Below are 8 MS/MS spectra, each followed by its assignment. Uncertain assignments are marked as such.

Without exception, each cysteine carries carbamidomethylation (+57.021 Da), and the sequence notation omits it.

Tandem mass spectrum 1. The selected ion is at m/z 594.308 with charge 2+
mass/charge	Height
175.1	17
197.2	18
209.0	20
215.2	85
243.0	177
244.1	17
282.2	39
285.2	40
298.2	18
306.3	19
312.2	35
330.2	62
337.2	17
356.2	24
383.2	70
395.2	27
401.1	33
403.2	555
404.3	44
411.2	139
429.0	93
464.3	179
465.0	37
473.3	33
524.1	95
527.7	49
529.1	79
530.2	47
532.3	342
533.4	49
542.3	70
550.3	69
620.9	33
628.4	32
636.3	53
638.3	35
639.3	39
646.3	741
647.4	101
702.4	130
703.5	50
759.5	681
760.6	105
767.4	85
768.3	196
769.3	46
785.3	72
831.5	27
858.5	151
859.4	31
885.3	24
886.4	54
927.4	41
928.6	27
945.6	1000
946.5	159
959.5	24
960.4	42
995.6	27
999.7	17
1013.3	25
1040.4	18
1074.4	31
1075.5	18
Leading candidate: IESVLNEPMR - 99%
Intensity explained: 83%
Observed mass: 1186.601 Da
Assignments: {"175.1": "y1", "215.2": "a2", "243.0": "b2", "312.2": "b3-H2O", "330.2": "b3", "401.1": "a4", "403.2": "y3", "404.3": "y3+i", "411.2": "b4-H2O", "429.0": "b4", "464.3": "y8-H2O(2+)", "473.3": "y8(2+)", "524.1": "b5-H2O", "532.3": "y4", "533.4": "y4+i", "542.3": "b5", "638.3": "b6-H2O", "639.3": "b6-NH3", "646.3": "y5", "647.4": "y5+i", "759.5": "y6", "760.6": "y6+i", "767.4": "b7-H2O", "768.3": "b7-NH3", "769.3": "b7-NH3+i", "785.3": "b7", "858.5": "y7", "859.4": "y7+i", "927.4": "y8-H2O", "945.6": "y8", "946.5": "y8+i", "995.6": "b9-H2O", "1074.4": "y9", "1075.5": "y9+i"}

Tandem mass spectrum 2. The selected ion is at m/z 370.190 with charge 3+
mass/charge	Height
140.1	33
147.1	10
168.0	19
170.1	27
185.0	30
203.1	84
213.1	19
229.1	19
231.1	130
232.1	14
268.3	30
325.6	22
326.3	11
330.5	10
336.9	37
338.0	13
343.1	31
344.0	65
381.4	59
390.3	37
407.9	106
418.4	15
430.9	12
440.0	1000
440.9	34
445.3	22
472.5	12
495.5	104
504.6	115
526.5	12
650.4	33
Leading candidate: TEVEDM(ox)LKK - 99%
Intensity explained: 72%
Observed mass: 1107.548 Da
Assignments: {"203.1": "a2", "231.1": "b2", "268.3": "y4(2+)", "325.6": "y5(2+)", "390.3": "y6(2+)", "440.0": "y7(2+)", "495.5": "y8-H2O(2+)", "504.6": "y8(2+)", "650.4": "y5"}

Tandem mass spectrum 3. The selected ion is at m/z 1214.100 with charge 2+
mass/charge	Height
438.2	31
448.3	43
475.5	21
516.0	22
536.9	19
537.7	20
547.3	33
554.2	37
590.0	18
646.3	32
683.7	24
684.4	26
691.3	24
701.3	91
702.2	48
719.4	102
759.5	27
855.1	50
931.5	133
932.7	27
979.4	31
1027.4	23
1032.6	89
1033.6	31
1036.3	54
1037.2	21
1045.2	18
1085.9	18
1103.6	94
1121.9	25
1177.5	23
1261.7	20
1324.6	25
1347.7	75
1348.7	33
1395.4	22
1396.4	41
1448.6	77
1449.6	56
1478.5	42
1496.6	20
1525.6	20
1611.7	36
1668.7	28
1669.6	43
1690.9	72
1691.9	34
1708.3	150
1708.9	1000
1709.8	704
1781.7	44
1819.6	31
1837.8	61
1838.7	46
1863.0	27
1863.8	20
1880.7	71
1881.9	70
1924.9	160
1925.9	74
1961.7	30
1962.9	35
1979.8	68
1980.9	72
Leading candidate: GQAVFSEPYTDEATGDIVVTISK - 99%
Intensity explained: 81%
Observed mass: 2426.185 Da
Assignments: {"448.3": "y4", "547.3": "y5", "646.3": "y6", "691.3": "a7", "701.3": "b7-H2O", "719.4": "b7", "759.5": "y7", "855.1": "y16(2+)", "931.5": "y9", "979.4": "b9", "1032.6": "y10", "1033.6": "y10+i", "1103.6": "y11", "1177.5": "b11-H2O", "1324.6": "b12", "1347.7": "y13", "1348.7": "y13+i", "1395.4": "b13", "1448.6": "y14", "1449.6": "y14+i", "1478.5": "b14-H2O", "1496.6": "b14", "1525.6": "a15", "1611.7": "y15", "1668.7": "b16", "1690.9": "y16-H2O", "1691.9": "y16-H2O+i", "1708.9": "y16", "1709.8": "y16+i", "1781.7": "b17", "1837.8": "y17", "1838.7": "y17+i", "1880.7": "b18", "1881.9": "b18+i", "1924.9": "y18", "1925.9": "y18+i", "1979.8": "b19", "1980.9": "b19+i"}

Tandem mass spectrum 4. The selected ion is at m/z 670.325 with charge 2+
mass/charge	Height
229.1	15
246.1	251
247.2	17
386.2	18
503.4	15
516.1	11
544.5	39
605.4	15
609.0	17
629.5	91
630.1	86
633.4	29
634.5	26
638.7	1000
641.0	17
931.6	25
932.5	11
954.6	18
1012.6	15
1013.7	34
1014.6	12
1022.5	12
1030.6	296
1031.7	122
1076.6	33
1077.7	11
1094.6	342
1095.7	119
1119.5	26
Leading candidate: RPGM(ox)YIGSTDAR - 60%; or something unlisted - 40%
Observed mass: 1338.635 Da
Assignments: {"246.1": "y2", "1076.6": "b10-H2O", "1077.7": "b10-H2O+i", "1094.6": "b10", "1095.7": "b10+i"}

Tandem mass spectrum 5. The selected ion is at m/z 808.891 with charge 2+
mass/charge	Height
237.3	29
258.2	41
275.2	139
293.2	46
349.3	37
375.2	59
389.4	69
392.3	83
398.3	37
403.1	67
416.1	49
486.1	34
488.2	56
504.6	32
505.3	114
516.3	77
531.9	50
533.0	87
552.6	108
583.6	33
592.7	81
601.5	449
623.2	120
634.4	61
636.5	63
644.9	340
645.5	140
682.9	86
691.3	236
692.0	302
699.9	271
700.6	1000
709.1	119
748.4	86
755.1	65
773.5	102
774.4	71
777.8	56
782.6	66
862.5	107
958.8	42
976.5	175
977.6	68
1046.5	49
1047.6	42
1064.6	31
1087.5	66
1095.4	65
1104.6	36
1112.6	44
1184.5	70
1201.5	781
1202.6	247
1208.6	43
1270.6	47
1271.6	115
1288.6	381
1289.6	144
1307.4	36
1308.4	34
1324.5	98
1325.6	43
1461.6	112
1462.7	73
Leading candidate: TVQSPQNNNELVHH - 99%
Intensity explained: 61%
Observed mass: 1615.767 Da
Assignments: {"275.2": "y2-H2O", "293.2": "y2", "375.2": "y3-NH3", "392.3": "y3", "398.3": "b4-H2O", "416.1": "b4", "488.2": "y4-NH3", "505.3": "y4", "552.6": "y9(2+)", "601.5": "y10(2+)", "623.2": "b6-H2O", "634.4": "y5", "644.9": "y11(2+)", "699.9": "y12-H2O(2+)", "709.1": "y12(2+)", "748.4": "y6", "862.5": "y7", "976.5": "y8", "977.6": "y8+i", "1087.5": "y9-NH3", "1095.4": "b10-NH3", "1104.6": "y9", "1112.6": "b10", "1184.5": "y10-NH3", "1201.5": "y10", "1202.6": "y10+i", "1208.6": "b11-NH3", "1270.6": "y11-H2O", "1271.6": "y11-NH3", "1288.6": "y11", "1289.6": "y11+i", "1324.5": "b12", "1325.6": "b12+i", "1461.6": "b13", "1462.7": "b13+i"}

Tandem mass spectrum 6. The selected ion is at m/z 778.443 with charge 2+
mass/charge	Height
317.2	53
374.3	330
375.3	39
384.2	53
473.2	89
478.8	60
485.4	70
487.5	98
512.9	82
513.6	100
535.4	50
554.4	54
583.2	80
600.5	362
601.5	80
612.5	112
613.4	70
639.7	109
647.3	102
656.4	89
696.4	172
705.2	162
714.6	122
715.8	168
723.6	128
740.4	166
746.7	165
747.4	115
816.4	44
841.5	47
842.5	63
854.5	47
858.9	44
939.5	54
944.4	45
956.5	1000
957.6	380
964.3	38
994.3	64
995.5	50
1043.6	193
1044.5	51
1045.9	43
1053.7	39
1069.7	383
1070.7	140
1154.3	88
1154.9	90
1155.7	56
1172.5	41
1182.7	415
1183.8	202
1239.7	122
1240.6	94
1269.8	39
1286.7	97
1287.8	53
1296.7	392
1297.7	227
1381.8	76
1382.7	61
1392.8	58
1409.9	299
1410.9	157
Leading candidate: IRNEVQTDLIGGIK - 99%
Intensity explained: 73%
Observed mass: 1554.871 Da
Assignments: {"317.2": "y3", "374.3": "y4", "375.3": "y4+i", "384.2": "b3", "473.2": "y9(2+)", "485.4": "a4", "487.5": "y5", "513.6": "b4 or y10-H2O(2+)", "600.5": "y6", "601.5": "y6+i", "612.5": "b5", "723.6": "b6-NH3", "740.4": "b6", "816.4": "y8", "841.5": "b7", "939.5": "b8-NH3", "944.4": "y9", "956.5": "b8", "957.6": "b8+i", "1043.6": "y10", "1044.5": "y10+i", "1069.7": "b9", "1070.7": "b9+i", "1172.5": "y11", "1182.7": "b10", "1183.8": "b10+i", "1239.7": "b11", "1240.6": "b11+i", "1269.8": "y12-NH3", "1286.7": "y12", "1287.8": "y12+i", "1296.7": "b12", "1297.7": "b12+i", "1381.8": "a13", "1392.8": "b13-NH3", "1409.9": "b13", "1410.9": "b13+i"}

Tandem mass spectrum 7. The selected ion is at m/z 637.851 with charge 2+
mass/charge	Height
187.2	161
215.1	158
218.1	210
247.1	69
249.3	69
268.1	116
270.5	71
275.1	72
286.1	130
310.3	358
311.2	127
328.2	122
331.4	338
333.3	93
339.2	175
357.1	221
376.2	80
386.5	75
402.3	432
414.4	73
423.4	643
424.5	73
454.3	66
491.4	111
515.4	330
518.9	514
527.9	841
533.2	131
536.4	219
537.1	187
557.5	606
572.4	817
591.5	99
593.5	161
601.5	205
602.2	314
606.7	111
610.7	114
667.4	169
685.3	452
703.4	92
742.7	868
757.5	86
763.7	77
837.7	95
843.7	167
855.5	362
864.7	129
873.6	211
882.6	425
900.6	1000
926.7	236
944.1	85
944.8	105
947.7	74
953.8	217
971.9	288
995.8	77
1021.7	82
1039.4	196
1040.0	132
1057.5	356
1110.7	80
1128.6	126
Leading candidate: DSTAGTGLGLAIAK - 99%
Intensity explained: 46%
Observed mass: 1273.687 Da
Assignments: {"218.1": "y2", "286.1": "b3-H2O", "331.4": "y3", "357.1": "b4-H2O", "402.3": "y4", "414.4": "b5-H2O", "515.4": "y5", "533.2": "b6", "537.1": "y12(2+)", "572.4": "y6", "685.3": "y7 or b8-H2O", "703.4": "b8", "742.7": "y8", "843.7": "y9", "855.5": "b10-H2O", "873.6": "b10", "900.6": "y10", "971.9": "y11", "1057.5": "b12", "1110.7": "b13-H2O", "1128.6": "b13"}

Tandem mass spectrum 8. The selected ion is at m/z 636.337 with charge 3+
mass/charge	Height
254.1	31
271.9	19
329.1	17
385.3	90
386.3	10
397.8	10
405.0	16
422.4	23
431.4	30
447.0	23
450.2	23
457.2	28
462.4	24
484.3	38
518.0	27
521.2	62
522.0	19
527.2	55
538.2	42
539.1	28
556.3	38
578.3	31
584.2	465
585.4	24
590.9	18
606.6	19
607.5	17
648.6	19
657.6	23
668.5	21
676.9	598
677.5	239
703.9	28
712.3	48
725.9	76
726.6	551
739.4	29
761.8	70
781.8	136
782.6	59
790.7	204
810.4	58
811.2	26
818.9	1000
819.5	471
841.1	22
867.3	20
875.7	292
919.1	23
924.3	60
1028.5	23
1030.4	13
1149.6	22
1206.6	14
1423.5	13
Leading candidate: LLGYPASTNLDDYVLPR - 90%
Intensity explained: 23%
Observed mass: 1905.989 Da
Assignments: {"254.1": "y2-H2O", "385.3": "y3", "386.3": "y3+i", "484.3": "y4", "712.3": "b13(2+)", "818.9": "b15(2+)", "841.1": "y15(2+)"}

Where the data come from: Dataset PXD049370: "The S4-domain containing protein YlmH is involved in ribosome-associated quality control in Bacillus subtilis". The biological material was derived from Bacillus subtilis subsp. subtilis str. 168. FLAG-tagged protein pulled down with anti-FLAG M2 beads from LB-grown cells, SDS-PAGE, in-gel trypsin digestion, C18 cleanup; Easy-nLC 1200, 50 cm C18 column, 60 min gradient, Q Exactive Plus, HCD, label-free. The proteins were cleaved with trypsin. Instrument = Q Exactive Plus. Expect fragment mass errors of up to 0.5 m/z.